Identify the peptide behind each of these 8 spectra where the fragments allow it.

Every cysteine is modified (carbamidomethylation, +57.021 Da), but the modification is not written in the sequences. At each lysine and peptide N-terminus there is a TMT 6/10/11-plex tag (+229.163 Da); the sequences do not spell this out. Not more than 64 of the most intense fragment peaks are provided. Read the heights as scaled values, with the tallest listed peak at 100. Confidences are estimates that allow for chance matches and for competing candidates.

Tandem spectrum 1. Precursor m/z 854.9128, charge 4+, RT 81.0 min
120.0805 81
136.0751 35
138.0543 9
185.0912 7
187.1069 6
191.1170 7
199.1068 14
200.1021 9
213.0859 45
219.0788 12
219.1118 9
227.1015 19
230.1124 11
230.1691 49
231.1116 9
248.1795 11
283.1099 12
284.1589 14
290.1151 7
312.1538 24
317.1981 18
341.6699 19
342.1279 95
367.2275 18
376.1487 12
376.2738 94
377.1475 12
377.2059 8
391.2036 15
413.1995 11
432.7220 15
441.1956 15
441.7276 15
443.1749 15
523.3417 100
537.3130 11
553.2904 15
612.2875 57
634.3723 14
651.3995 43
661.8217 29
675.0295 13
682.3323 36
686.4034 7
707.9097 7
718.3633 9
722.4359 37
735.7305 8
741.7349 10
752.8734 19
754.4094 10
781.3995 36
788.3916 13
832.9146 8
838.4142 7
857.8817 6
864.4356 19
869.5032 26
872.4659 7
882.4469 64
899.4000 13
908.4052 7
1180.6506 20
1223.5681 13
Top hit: HGEEVTPEDVLSAAM[Oxidation]YPDVFAQFKDF [likely, 80%]; or something unlisted [long shot, 20%]
Assignments: {"120.0805": "Imm-F", "136.0751": "Imm-Y", "230.1124": "internal SAA", "230.1691": "tag ion", "290.1151": "internal AAM[Oxidation]", "312.1538": "internal PDV", "341.6699": "b(4)++", "342.1279": "internal PED", "367.2275": "b(1)", "376.1487": "internal YPD", "377.1475": "internal SAAM[Oxidation]", "391.2036": "b(5)++", "432.7220": "b(6)-H2O++", "441.1956": "internal PEDV", "441.7276": "b(6)++", "443.1749": "internal TPED", "553.2904": "b(3)", "612.2875": "b(9)++", "661.8217": "b(10)++", "682.3323": "b(4)", "718.3633": "b(11)++", "752.8734": "b(12)-H2O++", "781.3995": "b(5)", "788.3916": "b(13)-H2O++", "832.9146": "b(14)++", "864.4356": "b(6)-H2O", "882.4469": "b(6)", "1223.5681": "b(9)"}

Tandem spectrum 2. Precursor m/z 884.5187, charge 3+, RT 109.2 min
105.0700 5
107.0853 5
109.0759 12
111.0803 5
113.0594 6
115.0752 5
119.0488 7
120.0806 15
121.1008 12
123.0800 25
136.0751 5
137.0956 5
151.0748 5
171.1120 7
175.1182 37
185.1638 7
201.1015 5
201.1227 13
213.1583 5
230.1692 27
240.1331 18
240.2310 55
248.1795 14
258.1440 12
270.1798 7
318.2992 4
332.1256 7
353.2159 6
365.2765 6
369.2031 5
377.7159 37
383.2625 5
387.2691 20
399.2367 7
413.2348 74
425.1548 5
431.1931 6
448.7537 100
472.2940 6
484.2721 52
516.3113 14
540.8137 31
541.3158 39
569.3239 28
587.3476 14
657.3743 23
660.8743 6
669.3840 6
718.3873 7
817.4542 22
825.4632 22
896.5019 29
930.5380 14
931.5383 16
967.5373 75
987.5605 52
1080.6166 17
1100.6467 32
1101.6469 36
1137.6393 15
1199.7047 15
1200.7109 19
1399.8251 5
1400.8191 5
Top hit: LEQGPAAAIGLSLVIGIVMAEVLR as its M+2 isotope [near certain, 99%]
Molecular formula: C117[13C]4H210N29[15N]O33S; Share of listed intensity explained: 54%; From protein: Bifunctional ligase/repressor BirA (birA, P06709); Protein's organism: Escherichia coli
Assignments: {"175.1182": "y(1)", "230.1692": "tag ion", "240.1331": "internal PAA", "258.1440": "internal GLS", "270.1798": "internal VIG", "332.1256": "internal MAE", "383.2625": "internal LVIG", "387.2691": "y(3)", "413.2348": "internal AEVL", "431.1931": "internal VMAE", "472.2940": "b(2)", "516.3113": "y(4)", "587.3476": "y(5)", "657.3743": "b(4)", "718.3873": "y(6)", "817.4542": "y(7)", "825.4632": "b(6)", "896.5019": "b(7)", "930.5380": "y(8)", "931.5383": "y(8) isotope", "967.5373": "b(8)", "987.5605": "y(9)", "1080.6166": "b(9)", "1100.6467": "y(10)", "1101.6469": "y(10) isotope", "1137.6393": "b(10)", "1199.7047": "y(11)", "1200.7109": "y(11) isotope", "1399.8251": "y(13)", "1400.8191": "y(13) isotope"}

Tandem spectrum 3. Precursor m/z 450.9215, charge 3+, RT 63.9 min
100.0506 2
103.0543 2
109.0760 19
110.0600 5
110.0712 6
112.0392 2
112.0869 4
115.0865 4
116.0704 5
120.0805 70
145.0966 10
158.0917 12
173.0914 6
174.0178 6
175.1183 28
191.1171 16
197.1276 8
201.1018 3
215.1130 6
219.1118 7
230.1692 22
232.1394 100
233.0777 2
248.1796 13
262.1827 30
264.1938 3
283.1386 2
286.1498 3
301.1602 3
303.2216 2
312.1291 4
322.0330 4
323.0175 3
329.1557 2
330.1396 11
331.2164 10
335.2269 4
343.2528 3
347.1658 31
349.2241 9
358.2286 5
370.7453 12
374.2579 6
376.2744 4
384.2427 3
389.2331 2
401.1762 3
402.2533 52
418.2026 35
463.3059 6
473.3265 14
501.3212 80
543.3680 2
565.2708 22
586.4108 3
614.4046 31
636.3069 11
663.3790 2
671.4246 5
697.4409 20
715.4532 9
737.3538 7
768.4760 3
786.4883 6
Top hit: TAVLTAFAN[Deamidated]GR [near certain, 99%]
Molecular formula: C57[13C]4H100N15[15N]O18; Share of listed intensity explained: 78%
Assignments: {"112.0869": "Imm-R-NH3", "120.0805": "Imm-F", "145.0966": "internal TA-CO", "158.0917": "y(1)-NH3", "173.0914": "internal TA", "175.1183": "y(1)", "191.1171": "internal AF-CO", "215.1130": "y(2)-NH3", "219.1118": "internal AF", "230.1692": "tag ion", "232.1394": "y(2)", "283.1386": "y(5)++", "303.2216": "a(1)", "329.1557": "y(3)-H2O", "330.1396": "y(3)-NH3", "331.2164": "b(1)", "347.1658": "y(3)", "374.2579": "a(2)", "384.2427": "b(2)-H2O", "401.1762": "y(4)-NH3", "402.2533": "b(2)", "418.2026": "y(4)", "473.3265": "a(3)", "501.3212": "b(3)", "565.2708": "y(5)", "586.4108": "a(4)", "614.4046": "b(4)", "636.3069": "y(6)", "697.4409": "b(5)-H2O", "715.4532": "b(5)", "737.3538": "y(7)", "768.4760": "b(6)-H2O", "786.4883": "b(6)"}

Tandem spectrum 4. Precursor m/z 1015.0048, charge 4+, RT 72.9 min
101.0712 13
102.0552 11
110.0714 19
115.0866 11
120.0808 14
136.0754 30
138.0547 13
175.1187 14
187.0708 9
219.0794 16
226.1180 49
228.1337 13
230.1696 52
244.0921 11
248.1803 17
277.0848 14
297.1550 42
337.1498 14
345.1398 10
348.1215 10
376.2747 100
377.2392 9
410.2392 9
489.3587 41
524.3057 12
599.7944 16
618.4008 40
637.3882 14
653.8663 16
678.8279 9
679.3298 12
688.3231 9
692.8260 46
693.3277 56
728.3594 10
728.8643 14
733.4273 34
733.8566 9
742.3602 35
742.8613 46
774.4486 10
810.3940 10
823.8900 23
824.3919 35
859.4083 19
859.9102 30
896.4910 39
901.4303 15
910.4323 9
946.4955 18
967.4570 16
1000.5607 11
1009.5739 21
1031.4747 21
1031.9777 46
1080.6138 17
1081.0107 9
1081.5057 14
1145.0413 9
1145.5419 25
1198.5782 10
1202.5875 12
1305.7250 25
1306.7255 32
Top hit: FFLHGDHDGEVYATGGEVQIAM[Oxidation]EPQALYDEIK as its M+3 isotope [near certain, 98%]
Molecular formula: C177[13C]8H275N41[15N]2O57S; Share of listed intensity explained: 84%; From protein: Structural maintenance of chromosomes flexible hinge domain-containing protein 1 (Smchd1, Q6P5D8); Protein's organism: Mus musculus
Assignments: {"101.0712": "Imm-Q", "102.0552": "Imm-E", "110.0714": "Imm-H", "120.0808": "Imm-F", "136.0754": "Imm-Y", "187.0708": "internal GE", "219.0794": "internal AM[Oxidation]", "226.1180": "internal PQ", "228.1337": "internal VQ", "230.1696": "tag ion", "244.0921": "internal GGE", "277.0848": "internal M[Oxidation]E", "297.1550": "internal PQA", "345.1398": "internal TGGE", "348.1215": "internal AM[Oxidation]E", "376.2747": "y(1)", "377.2392": "b(1)", "410.2392": "internal PQAL", "489.3587": "y(2)", "524.3057": "b(2)", "599.7944": "b(8)++", "618.4008": "y(3)", "637.3882": "b(3)", "692.8260": "b(10)++", "693.3277": "b(10)++ isotope", "733.4273": "y(4)", "742.3602": "b(11)++", "742.8613": "b(11)++ isotope", "774.4486": "b(4)", "823.8900": "b(12)++", "824.3919": "b(12)++ isotope", "859.4083": "b(13)++", "859.9102": "b(13)++ isotope", "896.4910": "y(5)", "946.4955": "b(6)", "1009.5739": "y(6)", "1031.4747": "b(17)++", "1031.9777": "b(17)++ isotope", "1080.6138": "y(7)", "1081.0107": "b(18)++", "1081.5057": "b(18)++ isotope", "1145.0413": "b(19)++", "1145.5419": "b(19)++ isotope", "1198.5782": "b(8)", "1305.7250": "y(9)", "1306.7255": "y(9) isotope"}

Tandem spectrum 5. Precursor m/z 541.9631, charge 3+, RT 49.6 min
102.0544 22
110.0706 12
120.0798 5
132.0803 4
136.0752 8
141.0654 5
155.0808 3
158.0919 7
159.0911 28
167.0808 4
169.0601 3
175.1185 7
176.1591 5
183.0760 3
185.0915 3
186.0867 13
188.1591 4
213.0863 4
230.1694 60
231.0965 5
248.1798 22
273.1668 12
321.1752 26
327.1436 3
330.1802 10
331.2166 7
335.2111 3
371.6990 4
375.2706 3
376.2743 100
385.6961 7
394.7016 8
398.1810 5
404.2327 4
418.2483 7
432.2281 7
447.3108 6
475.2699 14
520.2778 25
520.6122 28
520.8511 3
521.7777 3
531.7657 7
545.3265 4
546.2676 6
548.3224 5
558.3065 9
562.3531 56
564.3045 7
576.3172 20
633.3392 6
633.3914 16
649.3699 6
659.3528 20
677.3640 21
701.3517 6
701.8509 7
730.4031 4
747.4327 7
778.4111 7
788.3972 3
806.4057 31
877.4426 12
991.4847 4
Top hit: TSGTTEANAWK [near certain, 99%]
Molecular formula: C65[13C]8H116N16[15N]2O23; Share of listed intensity explained: 65%; From protein: Streptavidin (P22629); Protein's organism: Streptomyces avidinii; Peptide ends: one end was not made by the enzyme
Assignments: {"102.0544": "Imm-E", "158.0919": "internal AN-CO", "159.0911": "Imm-W", "186.0867": "internal AN", "213.0863": "internal TE-H2O", "230.1694": "tag ion", "231.0965": "internal TE", "273.1668": "y(2)-NH3++", "331.2166": "b(1)", "376.2743": "y(1)", "418.2483": "b(2)", "475.2699": "b(3)", "545.3265": "y(2)-NH3", "548.3224": "a(4)", "558.3065": "b(4)-H2O", "562.3531": "y(2)", "576.3172": "b(4)", "633.3914": "y(3)", "649.3699": "a(5)", "659.3528": "b(5)-H2O", "677.3640": "b(5)", "730.4031": "y(4)-NH3", "747.4327": "y(4)", "778.4111": "a(6)", "788.3972": "b(6)-H2O", "806.4057": "b(6)", "877.4426": "b(7)", "991.4847": "b(8)"}

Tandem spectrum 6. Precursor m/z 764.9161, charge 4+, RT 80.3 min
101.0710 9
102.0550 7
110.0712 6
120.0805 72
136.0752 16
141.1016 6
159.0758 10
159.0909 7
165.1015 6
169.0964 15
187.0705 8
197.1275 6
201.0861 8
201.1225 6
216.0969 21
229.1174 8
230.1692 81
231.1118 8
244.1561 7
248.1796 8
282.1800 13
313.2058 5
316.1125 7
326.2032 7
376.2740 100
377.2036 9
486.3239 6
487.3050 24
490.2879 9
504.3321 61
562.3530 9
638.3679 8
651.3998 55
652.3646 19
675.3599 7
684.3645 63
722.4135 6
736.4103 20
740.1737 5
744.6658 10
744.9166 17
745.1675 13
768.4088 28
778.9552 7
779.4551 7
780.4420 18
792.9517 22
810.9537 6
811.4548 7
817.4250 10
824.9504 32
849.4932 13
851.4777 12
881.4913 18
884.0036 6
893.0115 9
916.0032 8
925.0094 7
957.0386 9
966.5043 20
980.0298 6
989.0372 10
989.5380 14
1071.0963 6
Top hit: M[Oxidation]IFEDEKPALLSQIDAEFQK as its M+1 isotope [very likely, 90%]; or M[Oxidation]IFEDEKPALLSQ[Deamidated]IDAEFQK [long shot, 5%]
Deamidation and a 13C precursor both add about 1 Da.
Molecular formula: C130[13C]12H226N27[15N]3O41S; Share of listed intensity explained: 75%; From protein: Cytoskeleton-associated protein 5 (Ckap5, A2AGT5); Protein's organism: Mus musculus
Assignments for the first candidate: {"101.0710": "Imm-Q", "102.0550": "Imm-E", "120.0805": "Imm-F", "141.1016": "internal PA-CO", "159.0758": "internal DA-CO", "169.0964": "internal PA", "187.0705": "internal DA", "201.0861": "internal AE", "201.1225": "internal LS", "216.0969": "internal SQ", "229.1174": "internal ID", "230.1692": "tag ion", "244.1561": "y(2)-NH3++", "282.1800": "internal PAL", "316.1125": "internal DAE", "326.2032": "y(3)++", "376.2740": "y(1)", "377.2036": "b(1)", "486.3239": "y(2)-H2O", "487.3050": "y(2)-NH3", "490.2879": "b(2)", "504.3321": "y(2)", "651.3998": "y(3)", "675.3599": "b(7)-H2O++", "684.3645": "b(7)++", "768.4088": "b(9)++", "780.4420": "y(4)", "817.4250": "b(5)-CH4SO", "824.9504": "b(10)++", "851.4777": "y(5)", "881.4913": "b(11)++", "916.0032": "b(12)-H2O++", "925.0094": "b(12)++", "966.5043": "y(6)", "980.0298": "b(13)-H2O++", "989.0372": "b(13)++", "989.5380": "b(13)++ isotope"}

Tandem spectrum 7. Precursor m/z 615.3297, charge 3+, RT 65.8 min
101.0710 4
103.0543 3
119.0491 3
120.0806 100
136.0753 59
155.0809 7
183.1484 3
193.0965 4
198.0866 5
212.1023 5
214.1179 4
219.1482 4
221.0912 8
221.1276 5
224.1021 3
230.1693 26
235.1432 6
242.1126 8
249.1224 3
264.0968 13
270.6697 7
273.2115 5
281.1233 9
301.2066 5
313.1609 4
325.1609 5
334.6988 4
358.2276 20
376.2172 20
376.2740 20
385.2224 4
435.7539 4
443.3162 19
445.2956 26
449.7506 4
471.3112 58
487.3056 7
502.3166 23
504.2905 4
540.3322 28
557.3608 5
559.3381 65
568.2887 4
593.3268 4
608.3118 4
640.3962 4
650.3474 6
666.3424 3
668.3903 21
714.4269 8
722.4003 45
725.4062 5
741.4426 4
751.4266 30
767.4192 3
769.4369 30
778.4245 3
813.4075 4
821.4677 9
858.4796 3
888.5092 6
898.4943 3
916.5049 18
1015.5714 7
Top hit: unknown

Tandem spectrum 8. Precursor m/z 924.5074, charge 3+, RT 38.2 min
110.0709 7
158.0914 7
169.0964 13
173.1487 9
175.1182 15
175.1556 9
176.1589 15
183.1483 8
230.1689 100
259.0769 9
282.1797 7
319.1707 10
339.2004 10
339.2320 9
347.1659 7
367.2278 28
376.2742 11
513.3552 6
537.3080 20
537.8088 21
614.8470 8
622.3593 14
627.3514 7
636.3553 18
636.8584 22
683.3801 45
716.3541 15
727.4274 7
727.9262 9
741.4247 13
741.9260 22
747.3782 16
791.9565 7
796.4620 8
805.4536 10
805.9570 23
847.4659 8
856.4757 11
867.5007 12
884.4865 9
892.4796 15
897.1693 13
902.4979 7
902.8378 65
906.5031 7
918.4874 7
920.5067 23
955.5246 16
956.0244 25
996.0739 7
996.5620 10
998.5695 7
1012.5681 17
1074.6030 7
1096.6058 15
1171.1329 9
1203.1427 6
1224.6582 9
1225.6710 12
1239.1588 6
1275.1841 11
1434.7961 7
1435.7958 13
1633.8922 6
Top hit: HGYEKPTPIQTQAIPAIM[Oxidation]SGR as its M+2 isotope [likely, 65%]; or HGYEKPTPIQ[Deamidated]TQAIPAIM[Oxidation]SGR as its M+1 isotope [long shot, 20%]; or HGYEKPTPIQTQ[Deamidated]AIPAIM[Oxidation]SGR as its M+1 isotope [long shot, 10%]
Deamidation and a 13C precursor both add about 1 Da.
From protein: Probable ATP-dependent RNA helicase DDX46 (Ddx46, Q569Z5); Protein's organism: Mus musculus
Assignments for the first candidate: {"110.0709": "Imm-H", "158.0914": "y(1)-NH3", "175.1182": "y(1)", "230.1689": "tag ion", "282.1797": "internal AIP", "319.1707": "y(3)", "339.2004": "internal PIQ", "339.2320": "a(1)", "367.2278": "b(1)", "537.3080": "b(5)++", "537.8088": "b(5)++ isotope", "627.3514": "b(7)-H2O++", "636.3553": "b(7)++", "636.8584": "b(7)++ isotope", "683.3801": "y(7)-CH4SO", "716.3541": "b(4)", "741.4247": "b(9)++", "741.9260": "b(9)++ isotope", "747.3782": "y(7)", "796.4620": "y(8)-CH4SO", "805.4536": "b(10)++", "805.9570": "b(10)++ isotope", "847.4659": "b(11)-NH3++", "867.5007": "y(9)-CH4SO", "955.5246": "b(13)++", "956.0244": "b(13)++ isotope", "1096.6058": "y(11)-CH4SO", "1224.6582": "y(12)-CH4SO", "1225.6710": "y(12)-CH4SO isotope", "1434.7961": "y(14)-CH4SO", "1435.7958": "y(14)-CH4SO isotope"}

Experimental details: The sample was sourced from Mus musculus. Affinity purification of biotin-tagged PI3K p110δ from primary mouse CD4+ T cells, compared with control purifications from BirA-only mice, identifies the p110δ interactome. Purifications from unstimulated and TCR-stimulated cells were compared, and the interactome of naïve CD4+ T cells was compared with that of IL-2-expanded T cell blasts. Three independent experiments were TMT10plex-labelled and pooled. The sample: material: CD4+ T cell blasts; extract: streptavidin affinity purification; mixed: p110δ-AviTag vs control pull-down, unstimulated vs TCR-stimulated. The peptides come from proteins digested with trypsin. Instrument used: Q Exactive Plus. Fragmentation used: HCD.